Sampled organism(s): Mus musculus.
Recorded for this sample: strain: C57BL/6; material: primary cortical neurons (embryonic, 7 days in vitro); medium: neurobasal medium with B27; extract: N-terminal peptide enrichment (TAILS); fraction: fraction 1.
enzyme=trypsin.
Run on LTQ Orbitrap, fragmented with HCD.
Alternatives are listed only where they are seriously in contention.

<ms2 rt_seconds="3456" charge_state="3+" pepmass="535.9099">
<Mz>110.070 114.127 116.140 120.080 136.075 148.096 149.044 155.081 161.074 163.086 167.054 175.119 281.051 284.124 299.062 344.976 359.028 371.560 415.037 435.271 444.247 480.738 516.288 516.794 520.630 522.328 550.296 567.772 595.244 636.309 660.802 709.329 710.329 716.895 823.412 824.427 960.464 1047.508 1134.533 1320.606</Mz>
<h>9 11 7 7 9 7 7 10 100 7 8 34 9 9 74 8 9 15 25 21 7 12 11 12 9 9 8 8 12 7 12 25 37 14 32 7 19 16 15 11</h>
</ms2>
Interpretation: (+28.03)-C(+57.02)PGESSHIC(+57.02)DFIR (0.90)
Molecular formula: C67H104N20O22S2
Precursor mass error: +0.2 ppm
Backbone bonds with an ion: 10 of 12
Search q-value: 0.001
From protein: Palmitoyl-protein thioesterase 1 (Ppt1, O88531)
Position in protein: 152-164
Species: Mus musculus
Precursor neutral mass: 1604.708 Da
Stretches of unproven order: G3-E4, F11-I12
Peak identities: 110.070 = imm H, 120.080 = imm F, 155.081 = int PG, 161.074 = a(1), 175.119 = y(1), 284.124 = int PGE, 435.271 = y(3), 480.738 = y(7) 2+, 550.296 = y(4), 567.772 = y(9) 2+, 595.244 = int PGESSH, 660.802 = y(11) 2+, 709.329 = y(12) 2+, 710.329 = y(5), 823.412 = y(6), 960.464 = y(7), 1047.508 = y(8), 1134.533 = y(9), 1320.606 = y(11)